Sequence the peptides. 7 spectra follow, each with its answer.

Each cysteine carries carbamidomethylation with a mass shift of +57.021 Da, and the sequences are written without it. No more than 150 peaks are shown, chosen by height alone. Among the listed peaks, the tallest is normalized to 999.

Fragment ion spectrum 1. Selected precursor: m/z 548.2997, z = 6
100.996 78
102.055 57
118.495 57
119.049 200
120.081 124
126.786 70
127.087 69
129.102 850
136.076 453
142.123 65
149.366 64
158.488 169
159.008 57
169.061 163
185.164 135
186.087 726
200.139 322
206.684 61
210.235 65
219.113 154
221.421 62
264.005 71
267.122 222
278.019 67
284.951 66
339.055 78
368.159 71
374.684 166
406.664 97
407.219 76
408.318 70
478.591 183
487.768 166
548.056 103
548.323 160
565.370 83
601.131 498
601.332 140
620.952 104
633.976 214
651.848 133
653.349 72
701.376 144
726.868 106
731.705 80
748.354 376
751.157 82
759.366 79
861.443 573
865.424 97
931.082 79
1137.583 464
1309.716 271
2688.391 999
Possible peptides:
  GQVLAKPGTIKPHTKFESEVYILSKDEGGR (prob. 0.90)
Chemical formula: C147H238N40O45
Theoretical neutral mass: 3283.7565 Da
Matched intensity: 48%
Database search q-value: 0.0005
Precursor neutral mass: 3283.755 Da
Residues whose order the peaks leave open: G1-Q2, V3-K6, P7-E17, S18-V20, S24-K25, D26-R30
Peak identities: y5^2 (267.122), y7 (748.354), y7^2 (374.684), y8 (861.443), y9^2 (487.768), y10 (1137.583), y13^2 (726.868), y24 (2688.391), b2 (186.087), b2-NH3 (169.061), internal AK (200.139), immonium E (102.055), immonium F (120.081), immonium Y (136.076)

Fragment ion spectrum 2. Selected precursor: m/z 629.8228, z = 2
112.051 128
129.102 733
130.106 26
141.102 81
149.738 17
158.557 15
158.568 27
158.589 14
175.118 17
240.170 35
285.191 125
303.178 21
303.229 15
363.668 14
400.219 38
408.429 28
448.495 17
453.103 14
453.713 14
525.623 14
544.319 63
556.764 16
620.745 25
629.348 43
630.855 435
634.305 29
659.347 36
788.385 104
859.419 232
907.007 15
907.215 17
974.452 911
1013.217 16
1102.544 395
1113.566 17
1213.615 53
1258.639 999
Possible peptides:
  KAEAAEAAAAEAR (prob. 0.90)
Chemical formula: C51H87N17O20
Theoretical neutral mass: 1257.6313 Da
Matched intensity: 30%
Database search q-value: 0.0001
Precursor neutral mass: 1257.631 Da
Residues whose order the peaks leave open: K1-A4, A7-A12
Peak identities: y1 (175.118), y7 (659.347), y8 (788.385), y9 (859.419), b4 (400.219), y12-H2O^2 (556.764), precursor (1258.639)

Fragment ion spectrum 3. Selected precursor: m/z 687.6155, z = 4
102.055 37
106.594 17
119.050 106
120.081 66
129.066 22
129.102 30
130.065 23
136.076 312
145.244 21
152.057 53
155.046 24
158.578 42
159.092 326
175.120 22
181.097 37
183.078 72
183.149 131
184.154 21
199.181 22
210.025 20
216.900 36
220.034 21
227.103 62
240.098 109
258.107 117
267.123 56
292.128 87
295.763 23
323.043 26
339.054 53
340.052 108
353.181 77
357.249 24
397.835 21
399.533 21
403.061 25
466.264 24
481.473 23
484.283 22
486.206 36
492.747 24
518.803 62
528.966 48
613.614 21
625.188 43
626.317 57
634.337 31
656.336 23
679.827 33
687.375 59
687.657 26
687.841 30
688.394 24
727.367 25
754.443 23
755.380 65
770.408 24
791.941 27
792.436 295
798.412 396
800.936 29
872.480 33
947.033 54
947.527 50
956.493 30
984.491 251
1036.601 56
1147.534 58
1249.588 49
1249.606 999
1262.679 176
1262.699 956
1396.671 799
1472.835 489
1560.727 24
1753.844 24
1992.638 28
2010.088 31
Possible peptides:
  EREQLAAWYQPIPEPVKEPEPIK (prob. 0.90)
Chemical formula: C127H195N31O37
Theoretical neutral mass: 2746.4330 Da
Matched intensity: 48%
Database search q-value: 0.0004
Precursor neutral mass: 2746.433 Da
Residues whose order the peaks leave open: E1-L5, Y9-Q10, P11-I12, P13-E14, P15-E20, P21-K23
Peak identities: y3 (357.249), y9 (1036.601), y9^2 (518.803), y11 (1262.699), y13 (1472.835), b5 (656.336), b6 (727.367), b7 (798.412), b8 (984.491), b8^2 (492.747), y1-H2O (129.102), y14-H2O^2 (791.941), y14-NH3^2 (792.436), a1 (102.055), a8 (956.493), internal PE (227.103), internal EQ-H2O (240.098), internal EQ (258.107), internal YQ (292.128), immonium Y (136.076), immonium W (159.092)

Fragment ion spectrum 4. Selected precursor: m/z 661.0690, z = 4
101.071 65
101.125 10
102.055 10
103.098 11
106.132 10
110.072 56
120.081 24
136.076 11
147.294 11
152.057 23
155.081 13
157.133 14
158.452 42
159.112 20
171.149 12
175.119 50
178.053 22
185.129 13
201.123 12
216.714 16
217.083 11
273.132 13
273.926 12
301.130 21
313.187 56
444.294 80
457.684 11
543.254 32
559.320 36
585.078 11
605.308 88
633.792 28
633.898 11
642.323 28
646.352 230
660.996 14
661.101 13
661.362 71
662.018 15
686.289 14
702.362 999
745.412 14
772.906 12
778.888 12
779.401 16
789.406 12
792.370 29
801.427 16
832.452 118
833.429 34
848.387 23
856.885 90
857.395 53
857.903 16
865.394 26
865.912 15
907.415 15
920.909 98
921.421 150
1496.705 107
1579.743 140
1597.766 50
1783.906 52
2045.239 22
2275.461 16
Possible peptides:
  HYEIVFMVHPDQSEQVPGMIER (prob. 0.99)
Chemical formula: C117H177N31O35S2
Theoretical neutral mass: 2640.2465 Da
Matched intensity: 53%
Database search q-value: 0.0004
Precursor neutral mass: 2640.247 Da
Residues whose order the peaks leave open: H1-Y2, E3-I4, M7-Q12, G18-E21
Peak identities: y1 (175.119), y5 (605.308), y6 (702.362), y7 (801.427), b2 (301.130), b4 (543.254), b5 (642.323), b6 (789.406), b12 (1496.705), b13^2 (792.370), b14^2 (856.885), b15^2 (920.909), b14-NH3^2 (848.387), a2 (273.132), internal PG (155.081), internal SE (217.083), immonium Q (101.071), immonium E (102.055), immonium H (110.072), immonium F (120.081), immonium Y (136.076)

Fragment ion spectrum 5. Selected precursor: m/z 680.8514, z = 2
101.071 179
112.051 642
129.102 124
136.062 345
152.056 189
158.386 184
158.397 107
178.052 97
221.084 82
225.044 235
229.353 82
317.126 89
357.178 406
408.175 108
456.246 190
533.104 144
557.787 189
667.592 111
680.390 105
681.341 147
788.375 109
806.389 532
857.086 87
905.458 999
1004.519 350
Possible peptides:
  IDQVVESESNLK (prob. 0.90)
Chemical formula: C57H97N15O23
Theoretical neutral mass: 1359.6882 Da
Matched intensity: 53%
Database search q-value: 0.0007
Precursor neutral mass: 1359.688 Da
Residues whose order the peaks leave open: I1-Q3, E6-K12
Peak identities: y7 (806.389), y8 (905.458), y9 (1004.519), b3 (357.178), b4 (456.246), y1-H2O (129.102), y7-H2O (788.375), y10-H2O^2 (557.787), immonium Q (101.071)

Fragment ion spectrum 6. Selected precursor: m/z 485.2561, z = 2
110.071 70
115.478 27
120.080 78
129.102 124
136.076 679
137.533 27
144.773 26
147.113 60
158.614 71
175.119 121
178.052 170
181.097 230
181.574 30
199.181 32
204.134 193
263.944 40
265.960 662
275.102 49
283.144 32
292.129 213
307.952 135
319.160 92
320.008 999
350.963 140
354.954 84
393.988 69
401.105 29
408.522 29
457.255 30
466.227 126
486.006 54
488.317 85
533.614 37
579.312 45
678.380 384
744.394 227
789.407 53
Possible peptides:
  YQVIFDGK (prob. 0.99)
Chemical formula: C46H68N10O13
Theoretical neutral mass: 968.4967 Da
Matched intensity: 38%
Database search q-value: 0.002
Precursor neutral mass: 968.498 Da
Residues whose order the peaks leave open: Y1-Q2
Peak identities: y1 (147.113), y2 (204.134), y3 (319.160), y4 (466.227), y5 (579.312), y6 (678.380), b2 (292.129), y1-H2O (129.102), y7-NH3 (789.407), b2-NH3 (275.102), immonium F (120.080), immonium Y (136.076)

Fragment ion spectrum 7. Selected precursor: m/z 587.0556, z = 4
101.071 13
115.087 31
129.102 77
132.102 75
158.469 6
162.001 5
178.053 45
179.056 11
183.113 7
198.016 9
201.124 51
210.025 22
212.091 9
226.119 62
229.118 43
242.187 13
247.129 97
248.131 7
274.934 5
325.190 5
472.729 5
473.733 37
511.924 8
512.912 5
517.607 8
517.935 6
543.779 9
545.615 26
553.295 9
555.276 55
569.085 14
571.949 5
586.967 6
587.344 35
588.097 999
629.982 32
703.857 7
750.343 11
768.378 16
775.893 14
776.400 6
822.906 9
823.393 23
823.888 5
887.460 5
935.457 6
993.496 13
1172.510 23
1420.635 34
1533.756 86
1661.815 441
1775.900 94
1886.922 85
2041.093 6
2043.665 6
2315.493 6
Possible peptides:
  LKVYAGNEHNHAAQQPQVLDI (prob. 0.90)
Chemical formula: C103H161N31O32
Theoretical neutral mass: 2344.1924 Da
Matched intensity: 37%
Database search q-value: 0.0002
Precursor neutral mass: 2344.193 Da
Residues whose order the peaks leave open: L1-K2, V3-G6, N7-Q14, P16-Q17
Peak identities: y1 (132.102), y2 (247.129), y15^3 (571.949), b2 (242.187), b14 (1533.756), b14^3 (511.924), b15 (1661.815), b17 (1886.922), b18^2 (993.496), y2-H2O (229.118), b10-NH3^2 (555.276), b17-NH3^2 (935.457), internal QP (226.119), internal PQVLD (553.295), immonium Q (101.071), y2 M+1 (248.131)

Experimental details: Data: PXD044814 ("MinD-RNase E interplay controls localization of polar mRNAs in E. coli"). The sample derives from Escherichia coli. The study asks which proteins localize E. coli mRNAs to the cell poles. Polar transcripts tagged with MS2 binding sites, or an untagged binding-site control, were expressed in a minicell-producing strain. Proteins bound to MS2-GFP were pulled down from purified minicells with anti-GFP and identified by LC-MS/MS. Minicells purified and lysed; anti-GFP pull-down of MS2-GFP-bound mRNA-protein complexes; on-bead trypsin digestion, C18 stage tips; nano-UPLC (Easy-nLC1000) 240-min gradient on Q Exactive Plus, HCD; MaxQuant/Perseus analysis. Enzymatic digestion was performed using trypsin. Spectra were acquired on Q Exactive Plus. Where isotope peaks gave a fragment's charge, it was converted to its singly charged m/z.